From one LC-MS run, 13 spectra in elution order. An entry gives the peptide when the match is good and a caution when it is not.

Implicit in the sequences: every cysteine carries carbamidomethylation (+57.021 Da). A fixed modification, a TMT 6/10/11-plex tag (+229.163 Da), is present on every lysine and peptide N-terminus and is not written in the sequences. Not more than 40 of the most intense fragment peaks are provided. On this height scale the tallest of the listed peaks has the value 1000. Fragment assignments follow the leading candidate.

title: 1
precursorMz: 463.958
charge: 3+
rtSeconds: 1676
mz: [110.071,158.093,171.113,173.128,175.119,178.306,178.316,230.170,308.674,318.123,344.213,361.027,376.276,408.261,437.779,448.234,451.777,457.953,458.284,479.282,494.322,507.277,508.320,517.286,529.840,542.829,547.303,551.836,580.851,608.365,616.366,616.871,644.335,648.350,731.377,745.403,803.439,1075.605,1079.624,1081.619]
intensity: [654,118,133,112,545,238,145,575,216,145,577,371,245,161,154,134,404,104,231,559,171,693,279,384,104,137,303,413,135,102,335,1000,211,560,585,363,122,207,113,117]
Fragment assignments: [(158.093, "y1-NH3+"), (175.119, "y1+"), (230.170, "intact tag"), (408.261, "b3++"), (451.777, "b4++"), (457.953, "prec-H2O+++"), (458.284, "prec-NH3+++"), (508.320, "b5++"), (542.829, "b6-H2O++"), (551.836, "b6++"), (803.439, "y7+")]
Suggested sequence: KNNSLSLR
Assignment confidence: 50%
Runners-up: KNNSISLR (50%)
I/L variants: identical fragment masses.
Further peaks fit a co-eluting peptide: NYHPTVICR (3+), giving y3+ 448.234, b2+ 507.277, y4+ 547.303, b3+ 644.335, y5+ 648.350, y6+ 745.403

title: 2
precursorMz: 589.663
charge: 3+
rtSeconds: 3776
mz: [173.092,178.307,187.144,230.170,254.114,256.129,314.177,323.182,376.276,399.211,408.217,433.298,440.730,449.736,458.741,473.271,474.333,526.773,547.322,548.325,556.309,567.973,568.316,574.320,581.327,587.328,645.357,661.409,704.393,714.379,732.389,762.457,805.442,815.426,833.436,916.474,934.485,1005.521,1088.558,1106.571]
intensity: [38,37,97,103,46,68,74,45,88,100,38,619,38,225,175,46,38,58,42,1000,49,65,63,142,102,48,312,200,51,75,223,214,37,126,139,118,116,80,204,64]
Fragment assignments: [(173.092, "int TA"), (230.170, "intact tag"), (376.276, "y1+"), (433.298, "y2+"), (473.271, "b2+"), (548.325, "y3+"), (556.309, "b3-H2O+"), (574.320, "b3+"), (645.357, "b4+"), (661.409, "y4+"), (704.393, "a5+"), (714.379, "b5-H2O+"), (732.389, "b5+"), (762.457, "y5+"), (805.442, "a6+"), (815.426, "b6-H2O+"), (833.436, "b6+"), (916.474, "b7-H2O+"), (934.485, "b7+"), (1005.521, "b8+"), (1088.558, "b9-H2O+"), (1106.571, "b9+")]
Suggested sequence: GWTASTTATIDGK
Assignment confidence: 99%
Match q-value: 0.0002; Order taken from the database: G1-W2

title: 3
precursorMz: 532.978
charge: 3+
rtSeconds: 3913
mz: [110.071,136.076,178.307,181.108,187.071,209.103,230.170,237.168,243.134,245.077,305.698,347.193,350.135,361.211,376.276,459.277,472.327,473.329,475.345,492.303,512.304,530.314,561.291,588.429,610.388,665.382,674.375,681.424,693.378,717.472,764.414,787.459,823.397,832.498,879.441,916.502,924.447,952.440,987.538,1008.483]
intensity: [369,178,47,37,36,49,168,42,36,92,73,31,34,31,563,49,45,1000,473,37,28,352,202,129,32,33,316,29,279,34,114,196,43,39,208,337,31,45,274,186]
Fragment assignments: [(110.071, "immonium H"), (181.108, "int AH-CO"), (209.103, "int AH"), (230.170, "intact tag"), (237.168, "y2++"), (243.134, "int EI"), (305.698, "y3++"), (361.211, "b1+"), (376.276, "y1+"), (473.329, "y2+"), (561.291, "b3+"), (610.388, "y3+"), (674.375, "b4+"), (681.424, "y4+"), (787.459, "b5+"), (916.502, "b6+"), (987.538, "b7+")]
Suggested sequence: MAEILEAHPK
Assignment confidence: 98%
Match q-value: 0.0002; Order taken from the database: A2-E3
Further peaks fit a co-eluting peptide: AASAYADELVK (3+), giving b3+ 459.277, y2+ 475.345, b4+ 530.314, y3+ 588.429, b5+ 693.378, y4+ 717.472, b6+ 764.414, y5+ 832.498, b7+ 879.441, b8+ 1008.483

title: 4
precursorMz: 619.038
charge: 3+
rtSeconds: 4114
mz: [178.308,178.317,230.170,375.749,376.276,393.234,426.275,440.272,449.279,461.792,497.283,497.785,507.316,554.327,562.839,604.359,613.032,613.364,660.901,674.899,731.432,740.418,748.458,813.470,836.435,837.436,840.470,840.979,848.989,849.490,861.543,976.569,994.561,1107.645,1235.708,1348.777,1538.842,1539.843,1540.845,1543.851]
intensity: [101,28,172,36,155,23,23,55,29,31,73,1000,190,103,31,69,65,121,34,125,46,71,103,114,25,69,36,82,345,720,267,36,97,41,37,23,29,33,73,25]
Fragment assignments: [(230.170, "intact tag"), (375.749, "b2++"), (376.276, "y1+"), (393.234, "b1+"), (440.272, "b3++"), (497.785, "b4++"), (507.316, "y2+"), (554.327, "b5++"), (613.032, "prec-H2O+++"), (613.364, "prec-NH3+++"), (674.899, "b7++"), (731.432, "y4-NH3+"), (740.418, "b8++"), (748.458, "y4+"), (861.543, "y5+"), (976.569, "y6+"), (994.561, "b4+"), (1107.645, "b5+"), (1235.708, "b6+"), (1348.777, "b7+")]
Suggested sequence: YKEDIQLMK
Assignment confidence: 99%
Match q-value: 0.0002; Order taken from the database: none

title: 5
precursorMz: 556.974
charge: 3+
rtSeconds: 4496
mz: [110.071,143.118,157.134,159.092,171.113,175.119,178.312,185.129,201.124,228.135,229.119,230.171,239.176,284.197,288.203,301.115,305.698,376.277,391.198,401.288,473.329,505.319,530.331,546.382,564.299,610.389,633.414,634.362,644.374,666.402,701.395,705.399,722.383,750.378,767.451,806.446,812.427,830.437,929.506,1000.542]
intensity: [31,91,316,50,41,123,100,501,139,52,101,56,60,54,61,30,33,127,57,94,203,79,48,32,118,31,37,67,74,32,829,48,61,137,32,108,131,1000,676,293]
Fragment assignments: [(159.092, "immonium W"), (230.171, "intact tag"), (376.277, "y1+"), (505.319, "y2+"), (564.299, "b3+"), (634.362, "y3+"), (705.399, "y4+"), (722.383, "a4+"), (750.378, "b4+"), (806.446, "y5+")]
Suggested sequence: GYNWITAEEK
Assignment confidence: 90%
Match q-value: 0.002; Order taken from the database: G1-N3

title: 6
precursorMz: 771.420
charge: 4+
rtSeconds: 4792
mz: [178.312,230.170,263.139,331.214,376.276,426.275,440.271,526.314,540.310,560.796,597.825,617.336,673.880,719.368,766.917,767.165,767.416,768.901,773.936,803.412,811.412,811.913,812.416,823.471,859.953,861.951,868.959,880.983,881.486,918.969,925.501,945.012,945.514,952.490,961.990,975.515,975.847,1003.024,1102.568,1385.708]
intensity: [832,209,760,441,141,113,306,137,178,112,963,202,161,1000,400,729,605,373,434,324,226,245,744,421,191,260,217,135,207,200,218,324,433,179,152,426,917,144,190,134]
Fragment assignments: [(230.170, "intact tag"), (331.214, "y3++"), (376.276, "y1+"), (440.271, "b3++"), (540.310, "b5++"), (560.796, "y7++"), (597.825, "b6++"), (617.336, "y8++"), (673.880, "y9++"), (719.368, "b8++"), (766.917, "prec-H2O++++"), (767.165, "prec-NH3++++"), (767.416, "prec-NH3++++ iso1"), (768.901, "b9++"), (773.936, "y11++"), (803.412, "b10-H2O++"), (812.416, "b10++"), (823.471, "y12++"), (859.953, "b11-H2O++"), (868.959, "b11++"), (880.983, "y13++"), (881.486, "y13++ iso1"), (925.501, "b12++"), (945.012, "y14++"), (945.514, "y14++ iso1"), (1102.568, "y17++")]
Suggested sequence: KYEAEDQDVSLLLSEQDREK
Assignment confidence: 99%
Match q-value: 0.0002; Order taken from the database: K1-E3, A4-E5, S14-D17, R18-E19

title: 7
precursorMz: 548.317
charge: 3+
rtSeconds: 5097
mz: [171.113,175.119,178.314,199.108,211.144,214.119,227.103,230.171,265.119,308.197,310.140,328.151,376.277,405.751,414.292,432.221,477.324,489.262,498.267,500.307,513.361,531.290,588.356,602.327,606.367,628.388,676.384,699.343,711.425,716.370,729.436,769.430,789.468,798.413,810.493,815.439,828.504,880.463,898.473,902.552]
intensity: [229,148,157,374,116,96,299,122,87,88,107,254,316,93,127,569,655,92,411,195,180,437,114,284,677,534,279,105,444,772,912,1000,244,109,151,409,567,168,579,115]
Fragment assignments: [(171.113, "int AV"), (175.119, "y1+"), (214.119, "int VN"), (230.171, "intact tag"), (414.292, "b2+"), (432.221, "y4+"), (513.361, "b3+"), (531.290, "y5+"), (602.327, "y6+"), (628.388, "b4+"), (699.343, "y7-NH3+"), (711.425, "b5-H2O+"), (716.370, "y7+"), (729.436, "b5+"), (798.413, "y8-NH3+"), (810.493, "b6-H2O+"), (815.439, "y8+"), (828.504, "b6+")]
Suggested sequence: IAVDTVVNAVGAER
Assignment confidence: 99%
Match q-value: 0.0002; Order taken from the database: I1-A2, G11-E13

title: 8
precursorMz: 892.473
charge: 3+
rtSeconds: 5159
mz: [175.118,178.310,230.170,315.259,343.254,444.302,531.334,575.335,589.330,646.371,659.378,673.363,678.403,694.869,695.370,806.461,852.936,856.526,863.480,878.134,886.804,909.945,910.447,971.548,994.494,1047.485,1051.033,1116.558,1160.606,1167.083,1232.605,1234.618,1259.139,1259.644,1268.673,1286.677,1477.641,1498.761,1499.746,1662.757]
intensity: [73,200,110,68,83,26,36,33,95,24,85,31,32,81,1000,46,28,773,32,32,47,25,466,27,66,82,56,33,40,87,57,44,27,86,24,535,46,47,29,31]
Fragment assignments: [(175.118, "y1+"), (230.170, "intact tag"), (315.259, "a1+"), (343.254, "b1+"), (444.302, "b2+"), (531.334, "b3+"), (589.330, "b9++"), (678.403, "b4+"), (695.370, "b11++"), (806.461, "b5+"), (852.936, "b14++"), (856.526, "y8+"), (863.480, "b6+"), (886.804, "prec-NH3+++"), (910.447, "b15++"), (971.548, "y9+"), (994.494, "b17++"), (1051.033, "b18++"), (1116.558, "y21++"), (1167.083, "y22++"), (1268.673, "y12-H2O+"), (1286.677, "y12+"), (1498.761, "y14+")]
Suggested sequence: ITSFQGTGRPDPSMDPALVTSLR
Assignment confidence: 99%
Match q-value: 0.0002; Order taken from the database: T7-R9, P10-D11, P12-M14, P16-A17, V19-L22

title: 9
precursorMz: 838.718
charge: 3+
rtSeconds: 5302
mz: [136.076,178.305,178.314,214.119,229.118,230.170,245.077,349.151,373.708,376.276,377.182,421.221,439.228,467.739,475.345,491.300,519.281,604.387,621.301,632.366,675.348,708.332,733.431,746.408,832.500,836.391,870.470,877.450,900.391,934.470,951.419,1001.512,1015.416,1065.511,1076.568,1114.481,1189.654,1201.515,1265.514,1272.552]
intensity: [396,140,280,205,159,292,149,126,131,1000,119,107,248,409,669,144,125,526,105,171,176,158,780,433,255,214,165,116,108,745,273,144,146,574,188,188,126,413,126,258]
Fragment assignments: [(136.076, "immonium Y"), (230.170, "intact tag"), (421.221, "y3-CH4SO+"), (519.281, "b3+"), (621.301, "y5-CH4SO+"), (632.366, "b4+"), (708.332, "y6-CH4SO+"), (746.408, "b5+"), (836.391, "y7-CH4SO+"), (870.470, "b7-CH4SO+"), (877.450, "b6+"), (900.391, "y7+"), (934.470, "b7+"), (951.419, "y8-CH4SO+"), (1001.512, "b8-CH4SO+"), (1015.416, "y8+"), (1065.511, "b8+"), (1114.481, "y9-CH4SO+"), (1201.515, "y10-CH4SO+"), (1265.514, "y10+"), (1272.552, "y11-CH4SO+")]
Suggested sequence: AM[Oxidation]ALNMGMLASYDQSAEYM[Oxidation]R
Assignment confidence: 90%
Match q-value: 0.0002; Order taken from the database: A1-A3, L9-A10, S11-Y12, Q14-R20

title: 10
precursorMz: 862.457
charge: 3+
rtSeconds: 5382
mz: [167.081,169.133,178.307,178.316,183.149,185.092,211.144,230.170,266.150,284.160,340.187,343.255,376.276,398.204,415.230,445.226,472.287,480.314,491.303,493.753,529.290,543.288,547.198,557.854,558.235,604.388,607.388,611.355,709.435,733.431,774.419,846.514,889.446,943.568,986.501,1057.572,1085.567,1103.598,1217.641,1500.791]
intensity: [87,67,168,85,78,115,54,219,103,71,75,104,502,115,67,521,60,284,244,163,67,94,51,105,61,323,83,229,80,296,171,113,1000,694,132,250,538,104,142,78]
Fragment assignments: [(167.081, "int PS-H2O"), (183.149, "int PL-CO"), (185.092, "int PS"), (211.144, "int PL"), (230.170, "intact tag"), (266.150, "int VPS-H2O"), (284.160, "int VPS"), (340.187, "int PLE"), (343.255, "b1+"), (376.276, "y1+"), (398.204, "int PSVN"), (445.226, "b5++"), (472.287, "y6++"), (480.314, "b2+"), (491.303, "y2+"), (493.753, "b6++"), (543.288, "b7++"), (547.198, "int HMYD"), (558.235, "int PSVNC"), (604.388, "y3+"), (611.355, "b3+"), (733.431, "y4+"), (774.419, "b4+"), (846.514, "y5+"), (889.446, "b5+"), (943.568, "y6+"), (986.501, "b6+"), (1057.572, "a7+"), (1085.567, "b7+"), (1103.598, "y7+"), (1217.641, "y8+"), (1500.791, "y11+")]
Suggested sequence: LHMYDPVPSVNCPLELDK
Assignment confidence: 99%
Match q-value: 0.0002; Order taken from the database: P8-V10

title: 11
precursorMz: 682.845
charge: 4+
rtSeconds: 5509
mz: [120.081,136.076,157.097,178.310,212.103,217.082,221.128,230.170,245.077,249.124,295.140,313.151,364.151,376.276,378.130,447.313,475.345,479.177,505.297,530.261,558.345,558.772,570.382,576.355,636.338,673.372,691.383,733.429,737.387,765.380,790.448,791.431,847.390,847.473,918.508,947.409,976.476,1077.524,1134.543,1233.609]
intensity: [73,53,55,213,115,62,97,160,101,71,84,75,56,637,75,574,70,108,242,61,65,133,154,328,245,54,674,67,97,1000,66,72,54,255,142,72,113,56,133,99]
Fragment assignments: [(120.081, "immonium F"), (157.097, "int GV"), (212.103, "int PN"), (217.082, "int DE-CO"), (221.128, "int TF-CO"), (230.170, "intact tag"), (245.077, "int DE"), (249.124, "int TF"), (295.140, "int PNT-H2O"), (313.151, "int PNT"), (364.151, "int TFD"), (376.276, "y1+"), (378.130, "int FDD"), (447.313, "y2+"), (479.177, "int TFDD"), (505.297, "b2+"), (558.345, "y3-H2O+"), (576.355, "y3+"), (636.338, "b3+"), (673.372, "y4-H2O+"), (691.383, "y4+"), (737.387, "a4+"), (765.380, "b4+"), (790.448, "y5+"), (847.473, "y6+"), (918.508, "y7+"), (976.476, "b6+"), (1077.524, "b7+"), (1134.543, "b8+"), (1233.609, "b9+")]
Suggested sequence: FQMEPNTGVTFDDVAGVDEAK
Assignment confidence: 99%
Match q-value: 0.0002; Order taken from the database: F1-Q2, P5-N6, T10-V14

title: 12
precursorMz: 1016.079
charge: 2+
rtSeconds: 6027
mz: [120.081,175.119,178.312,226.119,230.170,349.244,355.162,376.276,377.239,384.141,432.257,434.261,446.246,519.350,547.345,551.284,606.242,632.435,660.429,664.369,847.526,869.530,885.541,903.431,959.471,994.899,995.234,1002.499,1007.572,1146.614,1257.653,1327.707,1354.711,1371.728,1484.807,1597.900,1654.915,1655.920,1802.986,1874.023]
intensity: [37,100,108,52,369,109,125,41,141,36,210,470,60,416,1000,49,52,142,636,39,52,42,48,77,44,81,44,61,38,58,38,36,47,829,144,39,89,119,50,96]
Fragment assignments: [(120.081, "immonium F"), (175.119, "y1+"), (226.119, "int PQ"), (230.170, "intact tag"), (349.244, "a1+"), (355.162, "int PQE"), (377.239, "b1+"), (432.257, "y4+"), (434.261, "b2+"), (519.350, "a3+"), (547.345, "b3+"), (551.284, "int PQEPV"), (632.435, "a4+"), (660.429, "b4+"), (664.369, "int PQEPVL"), (885.541, "b6+"), (1007.572, "prec-NH3++"), (1146.614, "y10+"), (1257.653, "y11-NH3+"), (1354.711, "y12-NH3+"), (1371.728, "y12+"), (1484.807, "y13+"), (1597.900, "y14+"), (1654.915, "y15+"), (1655.920, "y15+ iso1")]
Suggested sequence: FGIIPQEPVLFEGTVR
Assignment confidence: 90%
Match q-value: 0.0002; Order taken from the database: P5-Q6, E7-E12, G13-V15

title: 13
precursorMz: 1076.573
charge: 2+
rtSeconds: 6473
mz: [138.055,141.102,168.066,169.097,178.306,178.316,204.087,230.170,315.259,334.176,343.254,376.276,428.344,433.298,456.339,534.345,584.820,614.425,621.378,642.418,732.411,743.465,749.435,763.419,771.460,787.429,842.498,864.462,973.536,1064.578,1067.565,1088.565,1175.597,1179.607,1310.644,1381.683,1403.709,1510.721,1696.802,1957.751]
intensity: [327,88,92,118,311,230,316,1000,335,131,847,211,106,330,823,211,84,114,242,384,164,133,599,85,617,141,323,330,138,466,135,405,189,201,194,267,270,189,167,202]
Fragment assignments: [(230.170, "intact tag"), (315.259, "a1+"), (343.254, "b1+"), (376.276, "y1+"), (428.344, "a2+"), (433.298, "y2+"), (456.339, "b2+"), (534.345, "y3+"), (614.425, "a3+"), (621.378, "y4+"), (642.418, "b3+"), (732.411, "y5-NH3+"), (743.465, "a4+"), (749.435, "y5+"), (771.460, "b4+"), (842.498, "b5+"), (864.462, "y6+"), (973.536, "b6+"), (1064.578, "y8+"), (1067.565, "prec-H2O++"), (1088.565, "b7+"), (1175.597, "b8+"), (1179.607, "y9+"), (1310.644, "y10+"), (1381.683, "y11+"), (1403.709, "b10+"), (1510.721, "y12+"), (1696.802, "y13+")]
Suggested sequence: LLWEAMDSIDQSTGK
Assignment confidence: 99%
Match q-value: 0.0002; Order taken from the database: none

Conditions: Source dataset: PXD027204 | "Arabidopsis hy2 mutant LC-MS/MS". Species of origin: Arabidopsis thaliana. Seedlings lysed in urea/SDS buffer, FASP digestion, TMT6 labelling, offline pre-fractionation on Ultimate 3000, nano-LC-MS/MS on Orbitrap Fusion Lumos with EASY-nLC; Proteome Discoverer 2.1 and Scaffold Q+. Sample details: strain: Col-4; material: seedlings; genotype: wild type; medium: half-strength Murashige and Skoog, 1% sucrose, agar; fraction: 5. The protein sample was treated with trypsin for digestion. Acquisition details: instrument Orbitrap Fusion Lumos, fragmentation HCD.